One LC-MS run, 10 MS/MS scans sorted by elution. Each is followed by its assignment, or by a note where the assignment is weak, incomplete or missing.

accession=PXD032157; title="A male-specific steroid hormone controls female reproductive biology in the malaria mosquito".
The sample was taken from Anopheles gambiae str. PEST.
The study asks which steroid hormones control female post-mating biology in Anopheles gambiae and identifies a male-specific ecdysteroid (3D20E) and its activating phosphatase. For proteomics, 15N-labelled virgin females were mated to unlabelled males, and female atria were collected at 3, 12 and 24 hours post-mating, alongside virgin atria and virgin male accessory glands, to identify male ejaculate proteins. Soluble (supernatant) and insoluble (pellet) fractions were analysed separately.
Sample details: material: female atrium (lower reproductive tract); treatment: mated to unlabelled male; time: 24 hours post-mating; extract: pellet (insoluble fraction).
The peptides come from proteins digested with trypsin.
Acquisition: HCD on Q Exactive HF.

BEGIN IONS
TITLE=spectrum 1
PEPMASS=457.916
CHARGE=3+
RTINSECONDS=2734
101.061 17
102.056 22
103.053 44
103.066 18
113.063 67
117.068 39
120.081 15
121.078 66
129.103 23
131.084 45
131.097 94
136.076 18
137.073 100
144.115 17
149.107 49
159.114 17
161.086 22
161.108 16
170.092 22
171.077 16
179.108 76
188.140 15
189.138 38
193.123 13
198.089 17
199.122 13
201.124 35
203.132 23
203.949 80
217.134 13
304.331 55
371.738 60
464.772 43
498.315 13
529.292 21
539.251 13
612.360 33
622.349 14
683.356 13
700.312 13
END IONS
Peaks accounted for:
189.138	y1+
371.738	y6++
464.772	y8++
529.292	y9++
622.349	y11++
498.315	y4-NH3+
612.360	y5-NH3+
198.089	b2-H2O+
102.056	imm(E)
Candidate: QSVEADINGLRR(+14.02) (very low) / QSVEADINGLR(+14.02)R (very low)
Same sequence; the site is what is uncertain.

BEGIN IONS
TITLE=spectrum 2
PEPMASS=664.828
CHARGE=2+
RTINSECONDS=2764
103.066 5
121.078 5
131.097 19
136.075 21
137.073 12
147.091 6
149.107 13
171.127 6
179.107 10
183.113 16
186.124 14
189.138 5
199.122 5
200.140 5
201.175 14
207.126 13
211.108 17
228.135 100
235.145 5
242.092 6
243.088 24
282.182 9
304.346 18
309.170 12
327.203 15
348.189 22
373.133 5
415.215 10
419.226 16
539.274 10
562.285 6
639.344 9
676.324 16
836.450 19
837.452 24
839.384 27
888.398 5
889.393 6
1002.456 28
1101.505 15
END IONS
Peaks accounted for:
348.189	y4+
419.226	y5+
562.285	y6+
676.324	y7+
839.384	y8+
1002.456	y9+
228.135	b2+
327.203	b3+
186.124	y2-H2O+
211.108	b2-NH3+
200.140	a2+
136.075	imm(Y)
Candidate: INVYYNE(+14.02)ASGGK (high)
PTMs: methylation on E7; Cleavages seen: 7 of 11; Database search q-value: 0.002

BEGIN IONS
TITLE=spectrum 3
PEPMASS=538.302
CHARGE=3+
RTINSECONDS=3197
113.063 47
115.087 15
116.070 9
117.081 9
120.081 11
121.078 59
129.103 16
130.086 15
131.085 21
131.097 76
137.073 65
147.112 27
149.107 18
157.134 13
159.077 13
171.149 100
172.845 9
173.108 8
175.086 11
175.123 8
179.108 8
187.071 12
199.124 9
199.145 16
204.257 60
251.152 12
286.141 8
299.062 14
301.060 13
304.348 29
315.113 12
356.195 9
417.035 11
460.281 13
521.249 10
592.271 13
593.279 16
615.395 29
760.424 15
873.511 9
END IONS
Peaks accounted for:
147.112	y1+
460.281	y4+
760.424	y7+
873.511	y8+
199.145	b2+
129.103	y1-H2O+
130.086	y1-NH3+
171.149	a2+
286.141	VDA internal
356.195	ALGN internal
Candidate: VVDALGNAIDGKGE(+14.02)IK (very low)

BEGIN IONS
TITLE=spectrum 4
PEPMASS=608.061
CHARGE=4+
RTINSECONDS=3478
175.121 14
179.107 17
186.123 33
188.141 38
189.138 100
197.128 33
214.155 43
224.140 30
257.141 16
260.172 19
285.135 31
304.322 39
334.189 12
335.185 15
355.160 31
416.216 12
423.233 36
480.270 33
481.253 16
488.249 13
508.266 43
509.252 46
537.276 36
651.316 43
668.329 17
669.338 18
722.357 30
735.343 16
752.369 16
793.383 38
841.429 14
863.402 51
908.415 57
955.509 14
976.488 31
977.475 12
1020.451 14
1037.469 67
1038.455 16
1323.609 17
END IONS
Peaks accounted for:
189.138	y1+
260.172	y2+
423.233	y3+
537.276	y4+
651.316	y5+
722.357	y6+
793.383	y7+
908.415	y8+
1037.469	y9+
1323.609	y12+
752.369	b6+
1020.451	y9-NH3+
224.140	b2-H2O+
508.266	b4-H2O+
509.252	b4-NH3+
735.343	b6-NH3+
863.402	b7-NH3+
976.488	b8-NH3+
488.249	b8-H2O++
214.155	a2+
186.123	GK internal
257.141	FH-CO internal
285.135	FH internal
355.160	PEQ internal
Candidate: QLFHPEQLITGKEDAANNYAR(+14.02) (high)
PTMs: methylation on R21; Cleavages seen: 11 of 20; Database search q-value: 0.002

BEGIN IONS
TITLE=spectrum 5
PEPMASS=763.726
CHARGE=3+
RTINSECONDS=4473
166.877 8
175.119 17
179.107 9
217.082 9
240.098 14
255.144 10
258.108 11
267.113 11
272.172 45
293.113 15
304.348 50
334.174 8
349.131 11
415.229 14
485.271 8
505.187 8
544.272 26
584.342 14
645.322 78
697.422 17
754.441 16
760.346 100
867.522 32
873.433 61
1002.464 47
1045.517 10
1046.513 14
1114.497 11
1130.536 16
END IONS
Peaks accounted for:
175.119	y1+
272.172	y2+
415.229	y3+
544.272	y4+
645.322	y5+
760.346	y6+
873.433	y7+
1002.464	y8+
1130.536	y9+
485.271	b5+
584.342	b6+
697.422	b7+
754.441	b8+
867.522	b9+
255.144	y2-NH3+
217.082	DT internal
240.098	EQ-H2O internal
258.108	EQ internal
293.113	YE internal
334.174	GLY internal
Candidate: ADKGLVLGLYEQEIDTEE(+14.02)PR (high)
PTMs: methylation on E18; Cleavages seen: 14 of 19; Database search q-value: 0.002

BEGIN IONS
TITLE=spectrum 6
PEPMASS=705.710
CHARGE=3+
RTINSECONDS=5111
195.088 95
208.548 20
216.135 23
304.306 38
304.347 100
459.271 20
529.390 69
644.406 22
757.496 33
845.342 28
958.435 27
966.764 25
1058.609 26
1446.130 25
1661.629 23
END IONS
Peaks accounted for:
529.390	y4+
644.406	y5+
757.496	y6+
1058.609	y9+
195.088	b2+
845.342	b8+
958.435	b9+
Candidate: GHYTEGAELVDSVLDIVR(+14.02)K (very low)

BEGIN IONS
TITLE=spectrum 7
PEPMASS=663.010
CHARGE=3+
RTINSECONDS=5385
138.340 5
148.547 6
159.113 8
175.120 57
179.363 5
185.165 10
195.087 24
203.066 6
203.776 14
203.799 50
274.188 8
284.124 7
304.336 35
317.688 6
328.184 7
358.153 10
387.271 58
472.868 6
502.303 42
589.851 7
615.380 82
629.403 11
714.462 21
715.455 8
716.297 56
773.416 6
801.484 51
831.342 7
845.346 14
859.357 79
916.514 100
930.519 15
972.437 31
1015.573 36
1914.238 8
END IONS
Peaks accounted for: no assignments
Candidate: no confident match

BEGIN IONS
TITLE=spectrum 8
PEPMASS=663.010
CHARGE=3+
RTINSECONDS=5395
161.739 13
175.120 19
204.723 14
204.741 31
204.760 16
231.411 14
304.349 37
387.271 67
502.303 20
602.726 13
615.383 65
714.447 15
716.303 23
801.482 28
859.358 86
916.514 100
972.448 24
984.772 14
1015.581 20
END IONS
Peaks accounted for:
175.120	y1+
502.303	y4+
615.383	y5+
714.447	y6+
801.482	y7+
916.514	y8+
1015.581	y9+
716.303	b7+
859.358	b8+
972.448	b9+
Candidate: GHYTEGAE(+14.02)LVDSVLD(+14.02)VVR (low) / GHYTEGAE(+14.02)LVDSVLDVVR(+14.02) (very low)
Same sequence; the site is what is uncertain.

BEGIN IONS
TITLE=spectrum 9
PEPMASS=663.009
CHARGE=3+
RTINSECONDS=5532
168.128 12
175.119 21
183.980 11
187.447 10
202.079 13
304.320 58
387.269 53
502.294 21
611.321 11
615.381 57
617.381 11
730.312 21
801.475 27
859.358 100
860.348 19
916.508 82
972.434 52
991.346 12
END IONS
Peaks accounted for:
175.119	y1+
387.269	y3+
502.294	y4+
615.381	y5+
801.475	y7+
916.508	y8+
730.312	b7+
859.358	b8+
972.434	b9+
Candidate: GHYTE(+14.02)GAELVDSVLDIVR (moderate)

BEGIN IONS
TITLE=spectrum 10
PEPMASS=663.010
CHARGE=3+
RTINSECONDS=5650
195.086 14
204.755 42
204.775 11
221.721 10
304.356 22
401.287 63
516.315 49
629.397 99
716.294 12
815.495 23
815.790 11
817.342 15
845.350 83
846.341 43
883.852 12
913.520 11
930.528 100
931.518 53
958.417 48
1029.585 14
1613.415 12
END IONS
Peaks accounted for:
401.287	y3+
516.315	y4+
629.397	y5+
815.495	y7+
930.528	y8+
1029.585	y9+
195.086	b2+
716.294	b7+
845.350	b8+
958.417	b9+
817.342	a8+
Candidate: GHYTEGAELVDSVLDIVR(+14.02) (moderate) / GHYTEGAELVDSVLD(+14.02)IVR (very low)
Same sequence; the site is what is uncertain.